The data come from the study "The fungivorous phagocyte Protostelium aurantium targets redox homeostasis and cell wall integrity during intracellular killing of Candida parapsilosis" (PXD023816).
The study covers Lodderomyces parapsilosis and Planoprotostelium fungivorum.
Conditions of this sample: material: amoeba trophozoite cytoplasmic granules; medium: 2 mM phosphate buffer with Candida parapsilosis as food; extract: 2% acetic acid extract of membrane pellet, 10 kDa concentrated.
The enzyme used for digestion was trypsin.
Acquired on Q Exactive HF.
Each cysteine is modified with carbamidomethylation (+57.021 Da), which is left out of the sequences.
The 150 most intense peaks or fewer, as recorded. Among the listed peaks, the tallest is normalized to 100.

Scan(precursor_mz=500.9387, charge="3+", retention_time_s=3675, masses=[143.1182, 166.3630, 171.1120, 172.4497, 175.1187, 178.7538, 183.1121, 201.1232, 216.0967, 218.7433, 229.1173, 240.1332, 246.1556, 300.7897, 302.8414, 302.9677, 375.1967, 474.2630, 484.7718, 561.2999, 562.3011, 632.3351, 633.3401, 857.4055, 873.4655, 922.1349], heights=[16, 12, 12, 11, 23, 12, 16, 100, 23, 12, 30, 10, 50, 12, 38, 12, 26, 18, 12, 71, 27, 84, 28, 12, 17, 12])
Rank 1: DLLNTAAGIASVEAR [99%]
Modifications: none; Formula: C63H109N19O23; Calculated mass: 1499.7944 Da; Explained intensity: 75%; Bond coverage: 8 of 14; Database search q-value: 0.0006; Residues the ladder does not order: D1-L2, L3-A6, A7-I9
Peak labels: 201.1232 (a2); 632.3351 (y6); 561.2999 (y5); 246.1556 (y2); 229.1173 (b2); 633.3401 (y6 iso1); 562.3011 (y5 iso1); 375.1967 (y3); 175.1187 (y1); 216.0967 (internal NT); 474.2630 (y4); 873.4655 (y9); 143.1182 (internal GI-CO); 171.1120 (internal GI)